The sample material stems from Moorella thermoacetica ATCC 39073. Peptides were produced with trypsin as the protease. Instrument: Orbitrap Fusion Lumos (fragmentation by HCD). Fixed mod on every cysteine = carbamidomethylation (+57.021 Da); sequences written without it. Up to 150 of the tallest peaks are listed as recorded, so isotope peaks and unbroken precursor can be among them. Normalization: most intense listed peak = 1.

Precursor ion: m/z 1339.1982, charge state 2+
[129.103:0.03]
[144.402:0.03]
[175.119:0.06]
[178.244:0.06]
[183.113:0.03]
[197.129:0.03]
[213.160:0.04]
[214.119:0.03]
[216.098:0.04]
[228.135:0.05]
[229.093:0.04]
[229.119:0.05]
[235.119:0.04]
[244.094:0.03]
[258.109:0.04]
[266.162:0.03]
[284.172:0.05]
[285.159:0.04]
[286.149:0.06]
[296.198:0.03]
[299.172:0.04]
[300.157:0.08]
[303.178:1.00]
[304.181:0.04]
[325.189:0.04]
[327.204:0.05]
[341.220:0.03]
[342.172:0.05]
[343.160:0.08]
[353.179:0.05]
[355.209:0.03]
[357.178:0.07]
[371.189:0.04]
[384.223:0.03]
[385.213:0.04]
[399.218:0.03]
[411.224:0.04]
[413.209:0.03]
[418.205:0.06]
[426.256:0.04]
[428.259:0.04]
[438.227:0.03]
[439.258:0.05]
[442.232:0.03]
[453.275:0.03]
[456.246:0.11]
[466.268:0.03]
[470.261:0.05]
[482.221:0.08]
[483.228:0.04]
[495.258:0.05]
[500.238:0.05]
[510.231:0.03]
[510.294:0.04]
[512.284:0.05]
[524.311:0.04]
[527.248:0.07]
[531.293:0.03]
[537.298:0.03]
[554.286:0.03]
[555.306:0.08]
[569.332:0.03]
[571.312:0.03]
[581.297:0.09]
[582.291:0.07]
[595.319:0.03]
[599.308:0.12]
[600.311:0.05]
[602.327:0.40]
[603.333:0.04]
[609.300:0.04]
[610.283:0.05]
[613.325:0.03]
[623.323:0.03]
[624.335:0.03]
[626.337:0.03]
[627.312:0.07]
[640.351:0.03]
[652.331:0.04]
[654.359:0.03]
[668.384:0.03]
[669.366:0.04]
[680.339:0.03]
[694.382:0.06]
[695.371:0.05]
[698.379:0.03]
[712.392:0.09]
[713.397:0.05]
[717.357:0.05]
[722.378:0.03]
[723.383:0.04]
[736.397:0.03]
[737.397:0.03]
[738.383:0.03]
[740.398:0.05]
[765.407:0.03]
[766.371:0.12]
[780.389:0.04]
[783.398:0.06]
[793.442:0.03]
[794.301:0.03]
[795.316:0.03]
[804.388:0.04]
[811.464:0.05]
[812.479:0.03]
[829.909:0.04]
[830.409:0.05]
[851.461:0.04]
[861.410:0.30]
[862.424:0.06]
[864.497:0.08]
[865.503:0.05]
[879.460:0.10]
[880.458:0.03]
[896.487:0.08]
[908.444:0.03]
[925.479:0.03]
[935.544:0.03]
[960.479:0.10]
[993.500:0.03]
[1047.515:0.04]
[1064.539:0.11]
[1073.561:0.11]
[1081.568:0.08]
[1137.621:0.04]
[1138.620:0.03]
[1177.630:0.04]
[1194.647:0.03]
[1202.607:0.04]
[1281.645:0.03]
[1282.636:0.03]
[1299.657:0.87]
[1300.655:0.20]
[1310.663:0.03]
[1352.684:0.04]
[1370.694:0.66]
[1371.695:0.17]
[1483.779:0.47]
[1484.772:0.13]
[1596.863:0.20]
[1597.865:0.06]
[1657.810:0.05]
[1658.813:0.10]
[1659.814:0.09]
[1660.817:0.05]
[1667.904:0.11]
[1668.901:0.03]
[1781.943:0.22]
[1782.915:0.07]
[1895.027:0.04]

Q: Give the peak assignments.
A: 129.103 is a2+ | 175.119 is y1+ | 213.160 is internal-VL | 214.119 is internal-VN | 216.098 is internal-DQ-CO | 228.135 is internal-NI | 229.093 is internal-NN | 229.119 is internal-LD | 244.094 is internal-DQ | 286.149 is y2-NH3+ | 299.172 is internal-INA | 300.157 is internal-LDA | 303.178 is y2+ | 304.181 is y2+ isotope | 357.178 is internal-LDQ | 385.213 is b4+ | 411.224 is internal-IAPE | 418.205 is y3+ | 439.258 is internal-PELV | 456.246 is b5+ | 531.293 is y4+ | 537.298 is b6-H2O+ | 602.327 is y5+ | 603.333 is y5+ isotope | 652.331 is b7-NH3+ | 717.357 is y6+ | 766.371 is b8-NH3+ | 783.398 is b8+ | 804.388 is y7+ | 861.410 is y8+ | 879.460 is b9-NH3+ | 880.458 is b9-NH3+ isotope | 896.487 is b9+ | 960.479 is y9+ | 993.500 is b10-NH3+ | 1064.539 is b11-NH3+ | 1073.561 is y10+ | 1081.568 is b11+ | 1177.630 is b12-NH3+ | 1194.647 is b12+ | 1202.607 is y11+ | 1281.645 is y12-H2O+ | 1282.636 is y12-NH3+ | 1299.657 is y12+ | 1300.655 is y12+ isotope | 1352.684 is y13-H2O+ | 1370.694 is y13+ | 1371.695 is y13+ isotope | 1483.779 is y14+ | 1484.772 is y14+ isotope | 1596.863 is y15+ | 1597.865 is y15+ isotope | 1667.904 is y16+ | 1668.901 is y16+ isotope | 1781.943 is y17+ | 1895.027 is y18+

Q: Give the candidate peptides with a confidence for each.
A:
  GVLDAVNNINAIIAPELVGSDALDQR - 0.90

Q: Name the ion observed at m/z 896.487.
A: m/z 896.487 represents b9+, namely the first 9 residues (GVLDAVNNI), charge 1+.

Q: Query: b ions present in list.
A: b4, b5, b8, b9, b11 and b12.